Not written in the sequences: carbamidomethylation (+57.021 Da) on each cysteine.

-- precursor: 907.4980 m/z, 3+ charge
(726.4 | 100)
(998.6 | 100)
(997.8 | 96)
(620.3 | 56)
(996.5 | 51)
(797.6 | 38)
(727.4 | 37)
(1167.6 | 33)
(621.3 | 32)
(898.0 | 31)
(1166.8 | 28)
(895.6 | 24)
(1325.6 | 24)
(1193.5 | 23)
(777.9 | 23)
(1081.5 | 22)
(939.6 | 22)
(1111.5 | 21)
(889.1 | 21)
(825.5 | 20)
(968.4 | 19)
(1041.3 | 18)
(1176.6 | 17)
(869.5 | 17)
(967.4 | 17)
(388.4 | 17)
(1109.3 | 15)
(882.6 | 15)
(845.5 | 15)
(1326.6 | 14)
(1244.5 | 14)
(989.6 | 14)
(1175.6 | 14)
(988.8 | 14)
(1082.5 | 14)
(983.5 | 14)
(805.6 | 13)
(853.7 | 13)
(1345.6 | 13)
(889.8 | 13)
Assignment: LIADNLVEDGATIQTGIGNVPAAVLQK
Probability: 90%
Mass error: -1.3 ppm; Intensity explained: 48%
Peak identities:
(726.4 | 100) <y7>
(998.6 | 100) <n/a>
(997.8 | 96) <b20++>
(620.3 | 56) <n/a>
(996.5 | 51) <y10>
(797.6 | 38) <b16-H2O++>
(727.4 | 37) <n/a>
(1167.6 | 33) <n/a>
(621.3 | 32) <n/a>
(898.0 | 31) <n/a>
(1166.8 | 28) <y12>
(895.6 | 24) <n/a>
(1325.6 | 24) <b13>
(1193.5 | 23) <n/a>
(777.9 | 23) <b15++>
(1081.5 | 22) <n/a>
(939.6 | 22) <y9>
(1111.5 | 21) <b11>
(889.1 | 21) <n/a>
(825.5 | 20) <y8>
(968.4 | 19) <n/a>
(1041.3 | 18) <y21++>
(1176.6 | 17) <n/a>
(869.5 | 17) <y18++>
(967.4 | 17) <n/a>
(388.4 | 17) <y3>
(1109.3 | 15) <n/a>
(882.6 | 15) <b18-H2O++>
(845.5 | 15) <n/a>
(1326.6 | 14) <b13 isotope>
(1244.5 | 14) <n/a>
(989.6 | 14) <n/a>
(1175.6 | 14) <n/a>
(988.8 | 14) <n/a>
(1082.5 | 14) <n/a>
(983.5 | 14) <b9>
(805.6 | 13) <y16++>
(853.7 | 13) <n/a>
(1345.6 | 13) <n/a>
(889.8 | 13) <n/a>

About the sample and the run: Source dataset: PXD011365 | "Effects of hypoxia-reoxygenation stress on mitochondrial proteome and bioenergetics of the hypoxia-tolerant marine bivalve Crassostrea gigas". The biological material was derived from Magallana gigas. The sample: material: gill mitochondria; extract: phosphoprotein-enriched mitochondrial proteins. Enzymatic digestion was performed using trypsin. Expect fragment mass errors of up to 0.5 m/z.